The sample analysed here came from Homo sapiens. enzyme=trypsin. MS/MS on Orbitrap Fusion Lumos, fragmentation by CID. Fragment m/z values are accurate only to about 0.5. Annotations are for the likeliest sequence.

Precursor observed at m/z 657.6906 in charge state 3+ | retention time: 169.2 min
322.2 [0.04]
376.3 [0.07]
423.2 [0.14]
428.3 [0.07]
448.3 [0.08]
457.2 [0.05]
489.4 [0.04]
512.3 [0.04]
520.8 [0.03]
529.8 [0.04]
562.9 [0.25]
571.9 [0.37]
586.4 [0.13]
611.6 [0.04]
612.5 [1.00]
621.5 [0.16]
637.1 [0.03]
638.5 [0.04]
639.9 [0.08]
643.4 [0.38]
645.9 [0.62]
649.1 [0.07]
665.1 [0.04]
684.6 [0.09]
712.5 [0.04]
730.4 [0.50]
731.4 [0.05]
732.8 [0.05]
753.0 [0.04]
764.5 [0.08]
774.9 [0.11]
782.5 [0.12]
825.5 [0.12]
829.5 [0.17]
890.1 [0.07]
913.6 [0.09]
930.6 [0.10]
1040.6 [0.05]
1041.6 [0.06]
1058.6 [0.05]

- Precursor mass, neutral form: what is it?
  It is 1970.050 Da, since (m/z − 1.00728) × 3 gives that value.

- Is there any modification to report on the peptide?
  Yes, as follows: a TMT 6/10/11-plex tag on the N-terminus.

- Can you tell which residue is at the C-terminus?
  R, that is, arginine.

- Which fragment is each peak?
  y2 322.2, y3 423.2, y4 586.4, y5 643.4, y6 730.4, y7 829.5, y8 930.6, y9 1058.6, y9^2+ 529.8, b2 428.3, b4 638.5, b6 782.5, b7 913.6, b8 1041.6, b9^2+ 571.9, b10^2+ 621.5, b11^2+ 665.1, b13^2+ 774.9, b14^2+ 825.5, y6-18 712.5, b6-18 764.5, b9-18^2+ 562.9, b10-18^2+ 612.5, b12-18^2+ 684.6, b15-18^2+ 890.1, y6 isotope 731.4

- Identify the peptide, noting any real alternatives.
  (tmt)-VVPLGSMQTVSGYTFR
Chance of being right: 99%

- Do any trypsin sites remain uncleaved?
  No missed cleavages.

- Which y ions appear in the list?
  y2, y3, y4, y5, y6, y7, y8 and y9.